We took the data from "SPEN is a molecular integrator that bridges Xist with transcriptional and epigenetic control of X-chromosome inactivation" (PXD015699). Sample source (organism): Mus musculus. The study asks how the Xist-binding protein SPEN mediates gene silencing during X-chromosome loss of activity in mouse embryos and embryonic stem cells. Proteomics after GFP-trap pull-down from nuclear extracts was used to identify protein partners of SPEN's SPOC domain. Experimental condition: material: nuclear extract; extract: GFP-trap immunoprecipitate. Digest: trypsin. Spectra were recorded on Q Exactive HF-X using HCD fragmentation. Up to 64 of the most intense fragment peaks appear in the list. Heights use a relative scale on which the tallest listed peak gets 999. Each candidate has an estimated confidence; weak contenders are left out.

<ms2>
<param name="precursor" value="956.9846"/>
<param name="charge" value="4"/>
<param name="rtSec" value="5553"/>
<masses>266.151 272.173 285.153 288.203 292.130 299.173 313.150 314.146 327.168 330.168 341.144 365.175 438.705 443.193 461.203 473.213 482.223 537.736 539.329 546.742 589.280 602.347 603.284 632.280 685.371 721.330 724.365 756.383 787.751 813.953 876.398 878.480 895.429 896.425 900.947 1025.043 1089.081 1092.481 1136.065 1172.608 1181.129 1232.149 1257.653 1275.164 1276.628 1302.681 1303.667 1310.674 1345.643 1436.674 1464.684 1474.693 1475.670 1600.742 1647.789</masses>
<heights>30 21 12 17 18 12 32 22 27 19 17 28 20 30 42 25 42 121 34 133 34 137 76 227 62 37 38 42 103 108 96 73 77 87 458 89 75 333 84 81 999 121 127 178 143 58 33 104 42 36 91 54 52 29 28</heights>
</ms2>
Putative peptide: SARDCVPFSELASTPSGAFFQGISFPEISTRPPLGR, probability 0.90
Chemical formula: C171H262N46O52S
Monoisotopic mass: 3823.8992 Da
Matched intensity: 62%
Cleavages seen: 13 of 35
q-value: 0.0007
From protein: Lamina-associated polypeptide 2, isoforms alpha/zeta (Tmpo, Q61033)
Protein positions: 198-233
Organism: Mus musculus
Measured neutral mass: 3823.909 Da
Order not shown by the fragments: S1-V6, S13-T14, P15-S16, G17-A18, F19-Q21, G22-S24, F25-R31, P32-R36
Assignments:
| m/z | ion |
|---|---|
| 299.17 | internal QGI |
| 313.15 | internal PSGA |
| 330.17 | internal SEL |
| 365.18 | b7^2 |
| 438.71 | b8^2 |
| 461.20 | internal PFSE |
| 473.21 | b9-H2O^2 |
| 482.22 | b9^2 |
| 537.74 | b10-H2O^2 |
| 539.33 | y5 |
| 546.74 | b10^2 |
| 603.28 | b11^2 |
| 632.28 | b6 |
| 685.37 | y12^2 |
| 787.75 | y22^3 |
| 813.95 | y15^2 |
| 876.40 | b8 |
| 1025.04 | y18^2 |
| 1089.08 | y20^2 |
| 1092.48 | b10 |
| 1172.61 | y22-NH3^2 |
| 1181.13 | y22^2 |
| 1275.16 | y24^2 |
| 1310.67 | y25^2 |
| 1345.64 | b13-H2O |
| 1464.68 | b14 |